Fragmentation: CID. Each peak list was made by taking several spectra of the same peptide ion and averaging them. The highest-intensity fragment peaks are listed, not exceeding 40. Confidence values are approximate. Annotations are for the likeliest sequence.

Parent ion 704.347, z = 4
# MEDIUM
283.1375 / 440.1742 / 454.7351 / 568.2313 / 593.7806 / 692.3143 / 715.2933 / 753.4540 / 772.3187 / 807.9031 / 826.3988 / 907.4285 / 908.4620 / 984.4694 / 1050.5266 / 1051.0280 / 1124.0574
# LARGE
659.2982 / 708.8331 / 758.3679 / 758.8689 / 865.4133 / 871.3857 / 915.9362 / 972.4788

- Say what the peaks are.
  708.8331 -> y11++, 915.9362 -> y15++, 758.8689 -> y12++ 13C, 758.3679 -> y12++, 865.4133 -> y14++, 659.2982 -> y10++, 871.3857 -> b7, 972.4788 -> y16++, 807.9031 -> y13++, 593.7806 -> y9++, 454.7351 -> y7++, 283.1375 -> a2, 1051.0280 -> y18++ 13C, 568.2313 -> b4, 715.2933 -> b5, 440.1742 -> b3, 772.3187 -> b6, 1050.5266 -> y18++, 984.4694 -> b8, 1124.0574 -> y19++, 908.4620 -> y7, 907.4285 -> y15-NH3++

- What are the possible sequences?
    YFEQFGVITDVVVMYDHNTQRPR | 0.99

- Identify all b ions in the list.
  b3, b4, b5, b6, b7 and b8.